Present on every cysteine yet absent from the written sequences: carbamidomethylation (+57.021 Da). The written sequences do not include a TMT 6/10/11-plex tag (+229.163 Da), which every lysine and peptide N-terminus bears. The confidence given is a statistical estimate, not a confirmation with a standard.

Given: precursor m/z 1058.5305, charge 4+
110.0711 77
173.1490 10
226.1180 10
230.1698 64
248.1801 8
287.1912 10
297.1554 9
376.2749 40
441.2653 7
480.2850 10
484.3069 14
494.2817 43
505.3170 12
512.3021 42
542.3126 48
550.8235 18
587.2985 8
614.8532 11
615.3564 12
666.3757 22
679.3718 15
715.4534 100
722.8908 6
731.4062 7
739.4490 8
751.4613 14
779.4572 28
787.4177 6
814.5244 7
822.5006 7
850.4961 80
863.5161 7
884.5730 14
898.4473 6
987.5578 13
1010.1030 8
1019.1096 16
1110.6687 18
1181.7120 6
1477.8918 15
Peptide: GPGAPGLAHLQESQAGS[Phospho]DT[Phospho]DVEEGKAPQAVPLEK
Probability: 0.70
Other candidates: GPGAPGLAHLQES[Phospho]QAGS[Phospho]DTDVEEGKAPQAVPLEK 0.15; GPGAPGLAHLQES[Phospho]QAGSDT[Phospho]DVEEGKAPQAVPLEK 0.10
The site of the modification is ambiguous.
Protein match: Mediator of DNA damage checkpoint protein 1 (MDC1, Q14676); Protein positions: 360-393; Observed mass: 4230.093 Da
Peak annotations (best match):
H immonium	110.0711
internal-PQ	226.1180
tag ion	230.1698
b1	287.1912
internal-APQ	297.1554
y1	376.2749
b3	441.2653
a4	484.3069
b9 2+	494.2817
y2	505.3170
b4	512.3021
b10 2+	550.8235
b11 2+	614.8532
b11 2+ iso1	615.3564
b6	666.3757
b12 2+	679.3718
y4	715.4534
b13 2+	722.8908
a7	751.4613
b7	779.4572
y5	814.5244
a8	822.5006
b8	850.4961
b9	987.5578
y8	1110.6687
y9	1181.7120

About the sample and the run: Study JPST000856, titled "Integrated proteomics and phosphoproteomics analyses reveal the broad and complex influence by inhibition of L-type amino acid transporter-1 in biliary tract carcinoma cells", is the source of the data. Species: Homo sapiens. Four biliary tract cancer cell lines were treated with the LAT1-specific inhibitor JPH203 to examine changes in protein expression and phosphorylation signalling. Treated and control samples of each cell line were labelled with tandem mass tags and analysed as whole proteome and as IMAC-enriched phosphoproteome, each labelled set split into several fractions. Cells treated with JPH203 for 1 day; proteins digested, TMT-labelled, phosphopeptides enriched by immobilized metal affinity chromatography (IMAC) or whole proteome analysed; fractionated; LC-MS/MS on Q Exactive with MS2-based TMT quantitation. The sample: strain: HuCCT1; material: biliary tract cancer cells; extract: IMAC phosphopeptide enrichment. Proteolysis: trypsin. Instrument used: Q Exactive.